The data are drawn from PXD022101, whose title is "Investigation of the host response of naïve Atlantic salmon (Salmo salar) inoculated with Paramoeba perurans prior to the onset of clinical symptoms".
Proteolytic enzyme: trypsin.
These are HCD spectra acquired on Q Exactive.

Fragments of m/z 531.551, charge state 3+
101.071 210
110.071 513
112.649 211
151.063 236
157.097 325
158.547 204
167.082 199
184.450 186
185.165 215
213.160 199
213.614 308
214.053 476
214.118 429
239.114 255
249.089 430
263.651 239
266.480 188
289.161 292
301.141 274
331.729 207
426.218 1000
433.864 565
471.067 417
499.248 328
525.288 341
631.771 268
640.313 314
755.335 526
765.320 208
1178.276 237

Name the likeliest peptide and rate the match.
* TM[Oxidation]M[Oxidation]EQNADDVHNR (firm, 99%)

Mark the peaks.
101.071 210 imm. Q
110.071 513 imm. H
112.649 211 ?
151.063 236 ?
157.097 325 ?
158.547 204 ?
167.082 199 ?
184.450 186 ?
185.165 215 ?
213.160 199 ?
213.614 308 y3^2
214.053 476 ?
214.118 429 ?
239.114 255 ?
249.089 430 b2
263.651 239 ?
266.480 188 ?
289.161 292 y2
301.141 274 ?
331.729 207 ?
426.218 1000 y3
433.864 565 ?
471.067 417 ?
499.248 328 ?
525.288 341 y4
631.771 268 ?
640.313 314 y5
755.335 526 y6
765.320 208 ?
1178.276 237 ?

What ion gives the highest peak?
The ion observed at m/z 426.218 is y3. It represents the last 3 residues (HNR), charge 1+.

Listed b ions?
b2.